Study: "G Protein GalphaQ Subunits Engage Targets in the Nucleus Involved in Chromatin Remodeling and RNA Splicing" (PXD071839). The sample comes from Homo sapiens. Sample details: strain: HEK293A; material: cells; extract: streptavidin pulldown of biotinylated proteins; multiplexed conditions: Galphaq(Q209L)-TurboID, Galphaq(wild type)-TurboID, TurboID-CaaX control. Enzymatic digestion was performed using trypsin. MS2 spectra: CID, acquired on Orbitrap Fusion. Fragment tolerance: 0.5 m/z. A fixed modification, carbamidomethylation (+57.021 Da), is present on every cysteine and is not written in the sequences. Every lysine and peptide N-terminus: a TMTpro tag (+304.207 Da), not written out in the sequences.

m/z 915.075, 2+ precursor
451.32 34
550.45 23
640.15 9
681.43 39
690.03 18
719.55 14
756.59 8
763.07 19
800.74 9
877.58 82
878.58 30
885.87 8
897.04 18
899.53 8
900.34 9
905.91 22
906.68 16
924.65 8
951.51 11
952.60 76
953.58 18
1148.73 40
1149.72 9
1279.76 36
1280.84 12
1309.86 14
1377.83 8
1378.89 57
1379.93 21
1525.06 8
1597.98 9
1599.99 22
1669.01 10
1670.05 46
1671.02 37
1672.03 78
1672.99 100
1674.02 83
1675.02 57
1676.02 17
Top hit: SQKPVMVK (confidence 99%)
Formula: C64[13C]21H148N14[15N]6O20S
Monoisotopic mass: 1828.1426 Da
Backbone bonds with an ion: 6 of 7
Protein's organism: Homo sapiens
Observed mass: 1828.135 Da
Residues whose order the peaks leave open: P4-V5
Peak assignments: y1 at 451.32 | y2 at 550.45 | y3 at 681.43 | y5 at 877.58 | y6 at 1309.86 | y7^2 at 719.55 | b3 at 952.60 | b5 at 1148.73 | b6 at 1279.76 | b7 at 1378.89 | b7^2 at 690.03 | a3 at 924.65 | parent-H2O^2 at 905.91 | y5+i at 878.58 | b3+i at 953.58 | b5+i at 1149.72 | b6+i at 1280.84 | b7+i at 1379.93